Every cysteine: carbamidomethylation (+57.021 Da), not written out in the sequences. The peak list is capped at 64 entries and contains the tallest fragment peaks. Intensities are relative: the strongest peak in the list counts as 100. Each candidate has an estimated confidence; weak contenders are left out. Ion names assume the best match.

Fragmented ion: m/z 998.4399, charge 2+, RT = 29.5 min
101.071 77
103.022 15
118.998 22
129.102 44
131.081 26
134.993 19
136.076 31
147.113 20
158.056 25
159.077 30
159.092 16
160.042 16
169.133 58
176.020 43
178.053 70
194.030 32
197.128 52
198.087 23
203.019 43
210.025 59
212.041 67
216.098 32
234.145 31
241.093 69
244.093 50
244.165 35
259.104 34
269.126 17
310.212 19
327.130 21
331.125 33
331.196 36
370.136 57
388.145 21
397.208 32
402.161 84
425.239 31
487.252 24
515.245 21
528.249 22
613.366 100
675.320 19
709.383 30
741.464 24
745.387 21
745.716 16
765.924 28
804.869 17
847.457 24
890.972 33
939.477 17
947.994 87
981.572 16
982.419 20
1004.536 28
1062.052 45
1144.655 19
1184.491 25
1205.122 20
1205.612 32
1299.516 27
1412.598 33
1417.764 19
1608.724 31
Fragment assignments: 147.113 = y1; 234.145 = y2; 397.208 = y3; 528.249 = y4; 675.320 = y5; 1184.491 = y10; 1299.516 = y11; 1412.598 = y12; 1608.724 = y14; 804.869 = y14 2+; 158.056 = b1; 259.104 = b2; 388.145 = b3; 129.102 = y1-H2O; 241.093 = b2-H2O; 370.136 = b3-H2O; 310.212 = internal PVL; 425.239 = internal PVLD; 136.076 = imm(Y)
Possible peptides:
  [Carbamyl]-NTEPVLDSDGSYFMYSK | very likely
Molecular formula: C87H126N20O32S
Precursor error: +4.2 ppm
Intensity explained: 27%
Cleavages seen: 11 of 16
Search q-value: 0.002
Observed mass: 1994.865 Da

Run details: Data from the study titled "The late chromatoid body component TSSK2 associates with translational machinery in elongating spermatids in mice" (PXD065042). Organism: Mus musculus. Conditions of this sample: strain: C57BL/6; material: testis lysate; treatment: anti-TSSK2 immunoprecipitation; extract: co-immunoprecipitation on Protein G beads. The protease used was trypsin. Peptides were fragmented with HCD and the spectra were recorded on Q Exactive HF.